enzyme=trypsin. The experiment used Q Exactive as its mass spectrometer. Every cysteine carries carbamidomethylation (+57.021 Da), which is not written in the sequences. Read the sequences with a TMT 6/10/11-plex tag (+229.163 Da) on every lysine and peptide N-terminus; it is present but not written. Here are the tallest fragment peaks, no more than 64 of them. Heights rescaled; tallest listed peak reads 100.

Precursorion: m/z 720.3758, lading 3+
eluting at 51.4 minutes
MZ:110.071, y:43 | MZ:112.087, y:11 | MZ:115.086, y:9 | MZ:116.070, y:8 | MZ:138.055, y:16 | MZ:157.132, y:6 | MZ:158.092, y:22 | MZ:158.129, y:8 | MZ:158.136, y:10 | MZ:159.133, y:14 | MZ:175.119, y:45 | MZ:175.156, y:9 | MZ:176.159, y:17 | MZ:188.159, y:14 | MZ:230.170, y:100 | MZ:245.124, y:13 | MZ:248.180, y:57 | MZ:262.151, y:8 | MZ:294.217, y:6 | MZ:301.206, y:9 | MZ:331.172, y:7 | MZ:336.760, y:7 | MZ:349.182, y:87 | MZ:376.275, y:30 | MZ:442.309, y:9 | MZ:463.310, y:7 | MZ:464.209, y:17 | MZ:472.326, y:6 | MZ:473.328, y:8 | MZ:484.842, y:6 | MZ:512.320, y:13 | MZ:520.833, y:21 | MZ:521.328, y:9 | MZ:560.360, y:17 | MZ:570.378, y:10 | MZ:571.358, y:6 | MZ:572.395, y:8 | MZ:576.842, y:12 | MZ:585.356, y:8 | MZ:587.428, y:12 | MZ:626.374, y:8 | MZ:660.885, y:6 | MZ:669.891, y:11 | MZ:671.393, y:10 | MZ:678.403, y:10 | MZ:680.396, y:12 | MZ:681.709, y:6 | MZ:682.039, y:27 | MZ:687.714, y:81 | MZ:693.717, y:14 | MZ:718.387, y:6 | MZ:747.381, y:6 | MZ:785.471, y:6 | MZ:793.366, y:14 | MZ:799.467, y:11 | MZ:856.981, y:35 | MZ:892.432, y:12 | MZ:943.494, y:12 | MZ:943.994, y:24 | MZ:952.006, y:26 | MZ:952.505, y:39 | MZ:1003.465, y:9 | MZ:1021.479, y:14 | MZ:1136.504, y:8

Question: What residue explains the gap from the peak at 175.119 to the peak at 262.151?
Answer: Difference 87.032, in line with serine (S) (residue mass 87.032).

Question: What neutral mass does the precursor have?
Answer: The value is 2158.106 Da, the product of (m/z − 1.00728) and 3.

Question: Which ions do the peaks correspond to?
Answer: {"175.119": "y1 +R", "262.151": "y2 +S", "349.182": "y3 +S", "464.209": "y4 +D", "793.366": "y7 +SLE", "892.432": "y8 +V", "1021.479": "y9 +E", "1136.504": "y10 +D", "587.428": "b1 +K", "294.217": "b1++", "158.092": "y1-NH3", "245.124": "y2-NH3", "331.172": "y3-H2O", "1003.465": "y9-H2O", "520.833": "b5-H3PO4++", "585.356": "b6-H3PO4++", "678.403": "b8-H3PO4++", "718.387": "b8-H2O++", "799.467": "b10-H3PO4++", "856.981": "b11-H3PO4++", "687.714": "precursor-H3PO4+++", "112.087": "imm. R-NH3", "230.170": "tag ion"}

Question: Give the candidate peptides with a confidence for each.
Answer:
- KIS(+79.97)RDEVSLEDSSR [0.99]